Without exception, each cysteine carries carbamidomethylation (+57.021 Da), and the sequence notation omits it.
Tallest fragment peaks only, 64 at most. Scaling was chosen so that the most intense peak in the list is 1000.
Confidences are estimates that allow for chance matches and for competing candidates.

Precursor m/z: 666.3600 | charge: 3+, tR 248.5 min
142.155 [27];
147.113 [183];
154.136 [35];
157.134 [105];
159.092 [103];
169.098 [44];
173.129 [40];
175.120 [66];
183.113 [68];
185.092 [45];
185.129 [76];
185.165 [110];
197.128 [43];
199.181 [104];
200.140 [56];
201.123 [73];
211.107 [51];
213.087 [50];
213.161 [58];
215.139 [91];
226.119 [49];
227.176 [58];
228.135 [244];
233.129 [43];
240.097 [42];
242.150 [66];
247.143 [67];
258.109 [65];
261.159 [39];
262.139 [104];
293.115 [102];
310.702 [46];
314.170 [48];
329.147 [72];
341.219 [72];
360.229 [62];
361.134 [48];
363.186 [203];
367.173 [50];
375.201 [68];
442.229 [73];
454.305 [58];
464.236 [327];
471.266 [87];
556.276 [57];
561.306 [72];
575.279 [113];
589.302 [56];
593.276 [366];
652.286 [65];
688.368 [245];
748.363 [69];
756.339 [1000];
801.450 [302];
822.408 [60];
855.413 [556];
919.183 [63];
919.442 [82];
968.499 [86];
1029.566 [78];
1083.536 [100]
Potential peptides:
  LAEQFVLLNLVYETTDK isolated at M+1 70%
  LAEQFVLLN(deam)LVYETTDK 15%
Taxon: Homo sapiens
Precursor neutral mass: 1996.058 Da (M+1 peak)
Fragment annotation, taking the likeliest candidate: 147.113 y1, 262.139 y2, 363.186 y3, 464.236 y4, 593.276 y5, 756.339 y6, 855.413 y7, 968.499 y8, 185.129 b2, 314.170 b3, 442.229 b4, 589.302 b5, 688.368 b6, 801.450 b7, 157.134 a2, 561.306 a5, 185.165 int VL-CO, 199.181 int LL-CO, 200.140 int LN-CO, 213.161 int VL, 227.176 int LL, 228.135 int LN, 240.097 int EQ-H2O, 247.143 int FV, 258.109 int EQ, 293.115 int YE, 329.147 int AEQ, 341.219 int LLN, 360.229 int FVL, 375.201 int QFV, 454.305 int LLNL

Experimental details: Origin (species): Homo sapiens. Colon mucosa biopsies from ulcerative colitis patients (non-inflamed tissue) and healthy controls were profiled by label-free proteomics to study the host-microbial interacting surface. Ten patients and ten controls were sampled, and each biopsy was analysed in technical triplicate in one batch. The sample: material: colon mucosa biopsy (sigmoid); clinical group: ulcerative colitis (non-inflamed tissue); method: nanoLC C18, Q Exactive Plus, positive DDA, label-free. Enzymatic digestion was performed using trypsin. Method used for fragmentation: HCD.